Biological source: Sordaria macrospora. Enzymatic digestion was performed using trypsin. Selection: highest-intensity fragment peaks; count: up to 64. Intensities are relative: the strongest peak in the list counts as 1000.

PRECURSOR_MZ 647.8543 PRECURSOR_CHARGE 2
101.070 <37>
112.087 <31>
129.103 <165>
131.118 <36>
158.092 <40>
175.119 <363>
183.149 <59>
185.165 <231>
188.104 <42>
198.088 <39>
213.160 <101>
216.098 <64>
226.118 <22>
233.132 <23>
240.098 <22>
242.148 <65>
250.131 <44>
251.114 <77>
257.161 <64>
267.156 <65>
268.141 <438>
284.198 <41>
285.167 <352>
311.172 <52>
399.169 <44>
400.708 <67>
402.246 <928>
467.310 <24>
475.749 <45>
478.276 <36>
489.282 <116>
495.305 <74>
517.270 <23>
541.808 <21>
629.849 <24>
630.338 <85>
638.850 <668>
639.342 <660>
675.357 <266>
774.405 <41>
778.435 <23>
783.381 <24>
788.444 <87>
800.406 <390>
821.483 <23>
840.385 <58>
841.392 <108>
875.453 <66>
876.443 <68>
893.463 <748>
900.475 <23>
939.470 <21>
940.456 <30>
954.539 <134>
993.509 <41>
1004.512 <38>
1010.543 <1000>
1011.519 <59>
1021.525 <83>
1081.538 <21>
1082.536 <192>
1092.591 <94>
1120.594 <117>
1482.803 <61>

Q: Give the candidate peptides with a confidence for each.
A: QRPIPWDGAVR
How sure: very high, 99%

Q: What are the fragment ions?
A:
a1	101.07
imm R-17	112.09
y1-17	158.09
y1	175.12
y5-18^2+	250.13
y2-17	257.16
b2-18	267.16
b2-17	268.14
b2	285.17
PWD internal	399.17
y7^2+	400.71
y4	402.25
a4	467.31
b8^2+	475.75
b4-17	478.28
b4	495.31
y5	517.27
prec-18^2+	638.85
prec-17^2+	639.34
b6	778.44
y7-17	783.38
y7	800.41
b7-18	875.45
b7-17	876.44
b7	893.46
y9-17	993.51
y9	1010.54
b9	1021.53
a10	1092.59
b10	1120.59

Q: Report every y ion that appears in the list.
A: y1, y4, y5, y7 and y9.

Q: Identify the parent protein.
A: V-type proton ATPase subunit H (SMACR_04272, A0A8S9A232), residues 18 to 28.

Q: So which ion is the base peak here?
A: The ion observed at m/z 1010.543 is y9. It represents the last 9 residues (PIPWDGAVR), charge 1+.

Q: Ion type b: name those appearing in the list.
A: b2, b4, b6, b7, b8, b9 and b10.